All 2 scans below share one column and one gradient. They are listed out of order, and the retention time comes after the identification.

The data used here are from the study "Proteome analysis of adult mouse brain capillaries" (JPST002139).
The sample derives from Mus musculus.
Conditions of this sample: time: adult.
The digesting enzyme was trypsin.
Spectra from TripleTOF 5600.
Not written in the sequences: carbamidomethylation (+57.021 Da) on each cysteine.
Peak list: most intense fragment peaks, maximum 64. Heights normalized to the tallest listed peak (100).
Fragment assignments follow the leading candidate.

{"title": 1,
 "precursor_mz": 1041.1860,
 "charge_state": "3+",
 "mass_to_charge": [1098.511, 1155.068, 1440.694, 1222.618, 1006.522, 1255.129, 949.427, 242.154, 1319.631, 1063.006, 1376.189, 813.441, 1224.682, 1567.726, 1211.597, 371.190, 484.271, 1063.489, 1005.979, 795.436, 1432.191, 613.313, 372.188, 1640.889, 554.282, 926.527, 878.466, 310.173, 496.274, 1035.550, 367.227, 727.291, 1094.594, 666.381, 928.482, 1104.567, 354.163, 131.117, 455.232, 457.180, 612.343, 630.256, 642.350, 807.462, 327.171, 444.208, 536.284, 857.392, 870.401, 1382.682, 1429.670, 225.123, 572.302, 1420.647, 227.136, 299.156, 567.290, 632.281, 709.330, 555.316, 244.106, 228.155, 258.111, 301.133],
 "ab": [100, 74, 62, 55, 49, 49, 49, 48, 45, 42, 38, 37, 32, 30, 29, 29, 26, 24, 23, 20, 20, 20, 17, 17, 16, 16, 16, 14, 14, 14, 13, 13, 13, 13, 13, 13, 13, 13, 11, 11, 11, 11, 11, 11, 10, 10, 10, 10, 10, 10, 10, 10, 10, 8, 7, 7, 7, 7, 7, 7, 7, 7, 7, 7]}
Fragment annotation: 225.12 b2-NH3+ | 242.15 b2+ | 354.16 b3-NH3+ | 371.19 b3+ | 444.21 internal-VTDQ | 484.27 b4+ | 613.31 b5+ | 642.35 y5-H2O+ | 795.44 b7-H2O+ | 813.44 b7+ | 870.40 y15++ | 878.47 y7+ | 926.53 b8+ | 949.43 y17++ | 1005.98 y18++ | 1006.52 y8+ | 1063.01 y19++ | 1094.59 b10-NH3+ | 1098.51 y20++ | 1155.07 y21++ | 1211.60 y22++ | 1222.62 y10+ | 1224.68 b11+ | 1255.13 y23++ | 1319.63 y24++ | 1376.19 y25++ | 1432.19 y26-NH3++ | 1440.69 y26++ | 1567.73 y13+
Hits:
- LQELESLIANLGTGDDMVTDQAFEDRLK, probability 99%
Retention time: 70.3 min

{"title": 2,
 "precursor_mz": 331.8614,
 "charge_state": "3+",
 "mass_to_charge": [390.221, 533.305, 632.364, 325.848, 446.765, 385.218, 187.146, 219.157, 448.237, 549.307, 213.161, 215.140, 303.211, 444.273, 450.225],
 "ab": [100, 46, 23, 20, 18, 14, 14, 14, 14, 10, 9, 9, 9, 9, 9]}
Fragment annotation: 187.15 a2+ | 215.14 b2+ | 303.21 y2+ | 390.22 y6++ | 446.77 y7++ | 533.31 y4+ | 632.36 y5+
Hits:
- TLFVTEKR, probability 99%
Retention time: 22.7 min